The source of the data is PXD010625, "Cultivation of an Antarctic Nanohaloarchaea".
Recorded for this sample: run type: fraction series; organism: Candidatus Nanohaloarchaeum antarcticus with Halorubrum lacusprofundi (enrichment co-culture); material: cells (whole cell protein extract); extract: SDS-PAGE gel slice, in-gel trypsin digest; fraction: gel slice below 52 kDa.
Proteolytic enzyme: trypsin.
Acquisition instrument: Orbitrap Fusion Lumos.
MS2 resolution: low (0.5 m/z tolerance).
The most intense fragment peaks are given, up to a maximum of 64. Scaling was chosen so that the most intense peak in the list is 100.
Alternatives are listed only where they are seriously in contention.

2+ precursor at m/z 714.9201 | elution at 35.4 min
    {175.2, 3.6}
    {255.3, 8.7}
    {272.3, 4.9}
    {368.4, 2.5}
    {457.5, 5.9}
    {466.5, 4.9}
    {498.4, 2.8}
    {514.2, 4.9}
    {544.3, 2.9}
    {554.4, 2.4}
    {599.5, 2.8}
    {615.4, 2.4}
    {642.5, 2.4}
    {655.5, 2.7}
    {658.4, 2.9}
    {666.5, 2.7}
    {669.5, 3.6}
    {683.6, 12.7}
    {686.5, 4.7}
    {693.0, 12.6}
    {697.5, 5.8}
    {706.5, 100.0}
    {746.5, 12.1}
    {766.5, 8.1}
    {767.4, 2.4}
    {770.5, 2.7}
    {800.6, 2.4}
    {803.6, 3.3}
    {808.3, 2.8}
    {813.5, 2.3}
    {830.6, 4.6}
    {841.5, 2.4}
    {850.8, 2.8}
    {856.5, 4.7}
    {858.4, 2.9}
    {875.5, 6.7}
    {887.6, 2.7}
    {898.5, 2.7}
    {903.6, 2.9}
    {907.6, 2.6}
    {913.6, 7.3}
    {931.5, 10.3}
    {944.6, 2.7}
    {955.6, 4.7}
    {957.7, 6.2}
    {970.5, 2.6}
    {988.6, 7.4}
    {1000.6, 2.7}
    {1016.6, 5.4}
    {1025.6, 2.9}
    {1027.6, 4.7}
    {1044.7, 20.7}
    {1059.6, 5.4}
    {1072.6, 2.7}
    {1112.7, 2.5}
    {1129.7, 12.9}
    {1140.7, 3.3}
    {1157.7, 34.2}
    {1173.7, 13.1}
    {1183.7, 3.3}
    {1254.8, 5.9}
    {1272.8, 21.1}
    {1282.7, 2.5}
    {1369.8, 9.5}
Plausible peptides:
1. RVNALEFTLLPR, probability 99%
Molecular formula: C65H109N19O17; Theoretical neutral mass: 1427.8249 Da; Intensity explained: 46%; Precursor neutral mass: 1427.826 Da
What each peak is:
175.2  y1
272.3  y2
498.4  y4
599.5  y5
746.5  y6
875.5  y7
988.6  y8
1059.6  y9
1173.7  y10
1272.8  y11
554.4  b5
683.6  b6
830.6  b7
931.5  b8
1044.7  b9
1157.7  b10
255.3  y2-NH3
858.4  y7-NH3
970.5  y8-H2O
813.5  b7-NH3
913.6  b8-H2O
1027.6  b9-NH3
1140.7  b10-NH3
1016.6  a9
1129.7  a10